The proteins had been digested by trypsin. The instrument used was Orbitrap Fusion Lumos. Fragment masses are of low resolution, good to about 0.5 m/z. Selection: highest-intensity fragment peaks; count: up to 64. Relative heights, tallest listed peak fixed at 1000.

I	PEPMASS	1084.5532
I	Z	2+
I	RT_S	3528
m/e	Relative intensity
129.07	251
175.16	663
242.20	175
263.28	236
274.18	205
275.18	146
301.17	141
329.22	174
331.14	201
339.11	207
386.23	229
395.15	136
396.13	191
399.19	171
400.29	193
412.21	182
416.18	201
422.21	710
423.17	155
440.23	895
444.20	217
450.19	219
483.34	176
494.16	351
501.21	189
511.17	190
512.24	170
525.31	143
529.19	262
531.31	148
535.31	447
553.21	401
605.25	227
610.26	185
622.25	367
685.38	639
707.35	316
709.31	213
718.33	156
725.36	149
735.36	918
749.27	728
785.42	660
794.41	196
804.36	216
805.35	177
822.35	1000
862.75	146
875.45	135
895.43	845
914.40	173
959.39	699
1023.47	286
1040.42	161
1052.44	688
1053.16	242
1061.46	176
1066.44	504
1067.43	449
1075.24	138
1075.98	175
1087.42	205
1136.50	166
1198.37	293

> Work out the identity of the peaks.
y1	175.16
y3	450.19
y6	749.27
y8	959.39
y9	1087.42
b3	339.11
b4	440.23
b5	553.21
b6	610.26
b11^2+	605.25
b4-H2O	422.21
a4	412.21
a5	525.31
b5-H2O or y9-H2O^2+	535.31

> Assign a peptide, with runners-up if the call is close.
(pyro)-QLNTLGQDDIKPIPSDM(ox)KR
Reliability: 99%